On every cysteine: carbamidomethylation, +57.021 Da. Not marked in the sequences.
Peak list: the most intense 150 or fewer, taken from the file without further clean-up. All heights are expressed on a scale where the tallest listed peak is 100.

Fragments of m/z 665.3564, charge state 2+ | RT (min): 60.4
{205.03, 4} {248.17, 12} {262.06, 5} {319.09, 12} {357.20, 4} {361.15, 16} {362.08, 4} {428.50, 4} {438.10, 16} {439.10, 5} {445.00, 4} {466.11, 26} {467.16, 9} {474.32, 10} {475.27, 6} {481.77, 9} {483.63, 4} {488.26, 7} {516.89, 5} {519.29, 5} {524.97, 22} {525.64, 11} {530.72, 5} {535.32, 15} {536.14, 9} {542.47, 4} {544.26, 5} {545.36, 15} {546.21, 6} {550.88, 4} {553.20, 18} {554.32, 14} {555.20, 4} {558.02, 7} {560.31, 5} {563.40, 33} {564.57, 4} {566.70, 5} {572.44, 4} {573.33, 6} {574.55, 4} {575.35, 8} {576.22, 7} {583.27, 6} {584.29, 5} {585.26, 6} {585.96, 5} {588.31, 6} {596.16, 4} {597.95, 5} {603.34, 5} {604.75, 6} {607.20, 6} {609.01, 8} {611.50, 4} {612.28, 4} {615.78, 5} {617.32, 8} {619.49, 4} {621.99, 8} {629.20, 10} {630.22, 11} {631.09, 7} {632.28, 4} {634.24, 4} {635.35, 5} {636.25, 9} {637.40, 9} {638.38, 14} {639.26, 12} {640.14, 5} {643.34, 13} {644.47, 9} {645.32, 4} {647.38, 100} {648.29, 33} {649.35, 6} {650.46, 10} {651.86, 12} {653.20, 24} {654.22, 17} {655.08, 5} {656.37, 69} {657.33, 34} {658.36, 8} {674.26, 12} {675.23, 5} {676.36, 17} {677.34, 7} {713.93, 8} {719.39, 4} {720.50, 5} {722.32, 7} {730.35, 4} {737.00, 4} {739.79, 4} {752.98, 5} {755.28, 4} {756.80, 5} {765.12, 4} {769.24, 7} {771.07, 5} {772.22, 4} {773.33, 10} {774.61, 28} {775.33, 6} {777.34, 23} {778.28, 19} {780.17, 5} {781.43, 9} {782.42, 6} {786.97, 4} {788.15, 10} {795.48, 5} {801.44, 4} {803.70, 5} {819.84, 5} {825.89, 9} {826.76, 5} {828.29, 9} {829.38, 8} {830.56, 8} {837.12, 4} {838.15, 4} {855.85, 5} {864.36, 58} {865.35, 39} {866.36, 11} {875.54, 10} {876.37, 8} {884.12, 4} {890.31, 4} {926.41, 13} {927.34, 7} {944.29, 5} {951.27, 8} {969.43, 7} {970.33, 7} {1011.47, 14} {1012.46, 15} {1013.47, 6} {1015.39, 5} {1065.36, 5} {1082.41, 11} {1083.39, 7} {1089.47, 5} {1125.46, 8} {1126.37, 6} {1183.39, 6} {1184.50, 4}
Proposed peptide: GFNFSTTTLLTK
Estimated probability: 0.99
Lower-ranked matches: none
Modifications: none | Chemical formula: C61H96N14O19 | Theoretical neutral mass: 1328.6976 Da | Intensity explained: 31% | Backbone bonds with an ion: 9 of 11 | Measured neutral mass: 1328.698 Da | Residues whose order the peaks leave open: G1-F2, T11-K12
Peak labels: 205.03: b2+ | 248.17: y2+ | 319.09: b3+ | 361.15: y3+ | 362.08: y3+ isotope | 438.10: a4+ | 466.11: b4+ | 467.16: b4+ isotope | 474.32: y4+ | 553.20: b5+ | 563.40: y10++ | 575.35: y5+ | 636.25: b6-H2O+ | 656.37: parent-H2O++ | 676.36: y6+ | 677.34: y6+ isotope | 755.28: b7+ | 777.34: y7+ | 828.29: a8+ | 864.36: y8+ | 865.35: y8+ isotope | 969.43: b9+ | 1011.47: y9+ | 1082.41: b10+ | 1083.39: b10+ isotope | 1125.46: y10+ | 1126.37: y10+ isotope

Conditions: The proteins were cleaved with trypsin. MS2 fragmentation method: CID. Fragment tolerance: 0.5 m/z.